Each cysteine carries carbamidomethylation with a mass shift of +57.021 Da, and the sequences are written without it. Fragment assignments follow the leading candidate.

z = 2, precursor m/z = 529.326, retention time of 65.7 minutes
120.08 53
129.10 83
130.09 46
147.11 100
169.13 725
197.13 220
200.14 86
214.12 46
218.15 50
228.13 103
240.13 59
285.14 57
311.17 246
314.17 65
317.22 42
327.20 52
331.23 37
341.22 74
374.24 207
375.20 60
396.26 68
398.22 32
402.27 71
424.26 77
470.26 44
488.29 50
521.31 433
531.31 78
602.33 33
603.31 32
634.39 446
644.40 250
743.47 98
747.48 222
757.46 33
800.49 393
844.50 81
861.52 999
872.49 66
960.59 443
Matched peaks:
147.11	y(1) +K
317.22	y(3) +GL
374.24	y(4) +G
521.31	y(5) +F
634.39	y(6) +I
747.48	y(7) +I
861.52	y(8) +N
960.59	y(9) +V
197.13	b(2) +PV
311.17	b(3) +N
424.26	b(4) +I
129.10	y(1)-H2O
130.09	y(1)-NH3
844.50	y(8)-NH3
169.13	a(2)
396.26	a(4)
200.14	NI-CO internal
214.12	VN internal
228.13	NI internal
327.20	VNI internal
341.22	NII internal
375.20	IFGG internal
488.29	NIIF internal
120.08	F immonium
Match: PVNIIFGGLK
ID confidence: 0.99
PTMs: none
Formula: C51H84N12O12
Intensity explained: 78%
Backbone bonds with an ion: 8 of 9
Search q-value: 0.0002
Peptide ends: one end was not made by the enzyme
Residues the ladder does not order: G8-L9

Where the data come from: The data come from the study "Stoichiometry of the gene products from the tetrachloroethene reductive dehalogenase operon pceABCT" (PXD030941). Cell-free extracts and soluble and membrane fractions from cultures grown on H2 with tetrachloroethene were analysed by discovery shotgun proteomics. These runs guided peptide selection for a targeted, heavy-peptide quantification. Digestion of the proteins employed trypsin. Recorded on Orbitrap Exploris 480.